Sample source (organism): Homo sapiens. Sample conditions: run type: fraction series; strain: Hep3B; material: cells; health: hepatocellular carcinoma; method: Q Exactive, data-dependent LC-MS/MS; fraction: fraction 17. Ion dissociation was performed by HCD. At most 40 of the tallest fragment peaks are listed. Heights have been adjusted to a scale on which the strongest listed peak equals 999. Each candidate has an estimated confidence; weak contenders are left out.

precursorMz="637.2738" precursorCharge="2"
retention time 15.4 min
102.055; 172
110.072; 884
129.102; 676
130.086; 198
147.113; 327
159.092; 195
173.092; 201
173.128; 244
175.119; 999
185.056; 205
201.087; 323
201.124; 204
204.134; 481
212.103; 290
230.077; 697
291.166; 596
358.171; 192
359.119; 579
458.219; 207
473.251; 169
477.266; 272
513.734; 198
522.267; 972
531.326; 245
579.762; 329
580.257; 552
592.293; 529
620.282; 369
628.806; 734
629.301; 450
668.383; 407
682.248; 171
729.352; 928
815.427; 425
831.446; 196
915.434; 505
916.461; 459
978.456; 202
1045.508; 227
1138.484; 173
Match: N(deam)NEWHDSVSGK
Conf.: 0.85
Other possibilities: NN(deam)EWHDSVSGK, 0.15
Mods: deamidation on N1 | Share of listed intensity explained: 48% | Observed mass: 1272.533 Da | Order taken from the database: S7-V8
Peak annotations for the first candidate:
102.055; 172 "immonium E"
110.072; 884 "immonium H"
129.102; 676 "y1-H2O"
130.086; 198 "y1-NH3"
147.113; 327 "y1"
159.092; 195 "immonium W"
173.092; 201 "?"
173.128; 244 "?"
175.119; 999 "?"
185.056; 205 "?"
201.087; 323 "?"
201.124; 204 "?"
204.134; 481 "y2"
212.103; 290 "?"
230.077; 697 "b2"
291.166; 596 "y3"
358.171; 192 "?"
359.119; 579 "b3"
458.219; 207 "y8++"
473.251; 169 "?"
477.266; 272 "y5"
513.734; 198 "y9-H2O++"
522.267; 972 "?"
531.326; 245 "?"
579.762; 329 "y10++"
580.257; 552 "?"
592.293; 529 "y6"
620.282; 369 "?"
628.806; 734 "?"
629.301; 450 "?"
668.383; 407 "?"
682.248; 171 "?"
729.352; 928 "y7"
815.427; 425 "?"
831.446; 196 "?"
915.434; 505 "y8"
916.461; 459 "?"
978.456; 202 "?"
1045.508; 227 "?"
1138.484; 173 "?"